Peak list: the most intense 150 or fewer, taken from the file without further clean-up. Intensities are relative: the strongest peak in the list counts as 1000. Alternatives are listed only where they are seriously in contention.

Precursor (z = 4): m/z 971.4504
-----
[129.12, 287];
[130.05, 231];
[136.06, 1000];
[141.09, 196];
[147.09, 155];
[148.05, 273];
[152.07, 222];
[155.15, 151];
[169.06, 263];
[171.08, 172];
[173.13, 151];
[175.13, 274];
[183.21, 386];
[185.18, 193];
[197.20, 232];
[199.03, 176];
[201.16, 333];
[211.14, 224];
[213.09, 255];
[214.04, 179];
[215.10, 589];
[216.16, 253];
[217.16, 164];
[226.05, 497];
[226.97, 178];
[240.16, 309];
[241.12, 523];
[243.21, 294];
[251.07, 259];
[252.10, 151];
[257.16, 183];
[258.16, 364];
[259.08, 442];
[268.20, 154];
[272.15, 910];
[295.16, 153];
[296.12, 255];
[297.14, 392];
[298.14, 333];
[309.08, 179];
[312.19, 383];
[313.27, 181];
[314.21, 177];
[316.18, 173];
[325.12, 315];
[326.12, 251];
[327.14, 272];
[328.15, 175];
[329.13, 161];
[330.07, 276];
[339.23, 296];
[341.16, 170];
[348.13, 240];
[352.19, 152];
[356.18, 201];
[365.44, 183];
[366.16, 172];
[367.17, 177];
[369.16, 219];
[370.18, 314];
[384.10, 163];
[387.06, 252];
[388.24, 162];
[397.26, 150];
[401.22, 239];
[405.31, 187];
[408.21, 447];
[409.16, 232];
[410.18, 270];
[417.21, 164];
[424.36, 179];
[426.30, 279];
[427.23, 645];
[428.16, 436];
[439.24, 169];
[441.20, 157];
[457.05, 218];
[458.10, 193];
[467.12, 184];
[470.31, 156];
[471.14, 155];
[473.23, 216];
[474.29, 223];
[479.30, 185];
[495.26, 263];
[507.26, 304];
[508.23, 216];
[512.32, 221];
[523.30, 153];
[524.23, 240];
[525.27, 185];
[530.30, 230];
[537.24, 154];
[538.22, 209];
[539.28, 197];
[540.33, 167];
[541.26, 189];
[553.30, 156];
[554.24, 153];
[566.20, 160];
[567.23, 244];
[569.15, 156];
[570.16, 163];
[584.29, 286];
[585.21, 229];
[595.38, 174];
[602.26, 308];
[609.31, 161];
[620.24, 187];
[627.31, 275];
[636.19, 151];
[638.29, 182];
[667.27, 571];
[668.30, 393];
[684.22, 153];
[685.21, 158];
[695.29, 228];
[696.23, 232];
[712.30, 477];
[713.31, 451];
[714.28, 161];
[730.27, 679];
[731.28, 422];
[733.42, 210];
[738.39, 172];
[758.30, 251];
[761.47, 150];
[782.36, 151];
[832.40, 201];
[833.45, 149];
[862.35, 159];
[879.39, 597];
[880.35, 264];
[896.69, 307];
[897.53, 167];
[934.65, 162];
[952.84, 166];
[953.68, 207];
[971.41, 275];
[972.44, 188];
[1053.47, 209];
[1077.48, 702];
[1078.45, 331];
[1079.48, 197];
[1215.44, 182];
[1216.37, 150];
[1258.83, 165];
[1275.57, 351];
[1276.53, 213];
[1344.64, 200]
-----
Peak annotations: y1 175.13 | y3++ 201.16 | b2 258.16 | y2 272.15 | b3-H2O 369.16 | b3 387.06 | y3 401.22 | y4 530.30 | b5 602.26 | y5 667.27 | b6-H2O 712.30 | b6 730.27 | b6 isotope 731.28 | y6 782.36 | y7-NH3 862.35 | y7 879.39 | y7 isotope 880.35 | y9 1077.48 | y9 isotope 1078.45 | y11 1275.57 | y11 isotope 1276.53 | y12-H3PO4 1344.64
Ranking:
  QEESQQPLTDLSPAGVTVLGAFGDS(+79.97)PTPTPDHEEPR	0.90
  QEESQQPLTDLS(+79.97)PAGVTVLGAFGDSPTPTPDHEEPR	0.05
These differ only in where the modification sits.
Modified residues: phosphorylation on S25
Molecular formula: C163H253N44O64P
Mass error: +2.4 ppm
Matched intensity: 22%
Cleavages seen: 13 of 35
Source protein: PILR alpha-associated neural protein (Pianp, Q6P1B3)
Residues: 217-252
Organism: Mus musculus

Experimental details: Organism: Mus musculus. Spectrometer: Orbitrap Fusion Lumos. Fragment masses are of low resolution, good to about 0.5 m/z.